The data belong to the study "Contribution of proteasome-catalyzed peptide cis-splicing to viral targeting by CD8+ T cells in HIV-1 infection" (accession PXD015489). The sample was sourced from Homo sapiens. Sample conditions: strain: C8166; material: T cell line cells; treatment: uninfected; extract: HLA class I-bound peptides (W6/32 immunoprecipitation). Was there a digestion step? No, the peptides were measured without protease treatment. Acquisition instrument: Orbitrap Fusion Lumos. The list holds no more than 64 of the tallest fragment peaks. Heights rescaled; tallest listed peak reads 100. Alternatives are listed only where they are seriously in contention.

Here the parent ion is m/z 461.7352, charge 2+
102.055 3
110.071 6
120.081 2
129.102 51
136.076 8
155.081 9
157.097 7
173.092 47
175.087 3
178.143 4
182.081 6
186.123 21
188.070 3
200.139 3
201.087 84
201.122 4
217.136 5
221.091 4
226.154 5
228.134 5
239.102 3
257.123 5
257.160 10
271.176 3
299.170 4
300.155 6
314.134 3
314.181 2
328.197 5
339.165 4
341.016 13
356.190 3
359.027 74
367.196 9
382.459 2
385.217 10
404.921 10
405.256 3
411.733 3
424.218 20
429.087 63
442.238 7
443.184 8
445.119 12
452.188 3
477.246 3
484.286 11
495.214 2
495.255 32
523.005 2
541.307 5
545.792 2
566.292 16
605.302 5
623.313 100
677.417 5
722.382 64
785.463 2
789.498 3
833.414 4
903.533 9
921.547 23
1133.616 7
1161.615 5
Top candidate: AEVGAAGKGY (0.99)
Mass error: +0.3 ppm; Backbone bonds with an ion: 8 of 9; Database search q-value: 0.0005; From protein: Translation initiation factor eIF2B subunit epsilon (EIF2B5, Q13144); Protein positions: 486-495; Species: Homo sapiens; Measured neutral mass: 921.456 Da
Fragment matches: 102.06 imm E; 129.10 int(VG-CO); 136.08 imm Y; 157.10 int(VG); 173.09 a2; 182.08 y1; 186.12 int(GK); 201.09 b2; 221.09 y2-H2O; 228.13 int(VGA); 239.10 y2; 257.12 int(GAAG); 257.16 int(AGK); 299.17 int(VGAA); 300.16 b3; 314.18 int(AGKG); 328.20 int(AAGK); 339.17 b4-H2O; 367.20 y3; 424.22 y4; 495.26 y5; 566.29 y6; 623.31 y7; 722.38 y8; 833.41 y9-H2O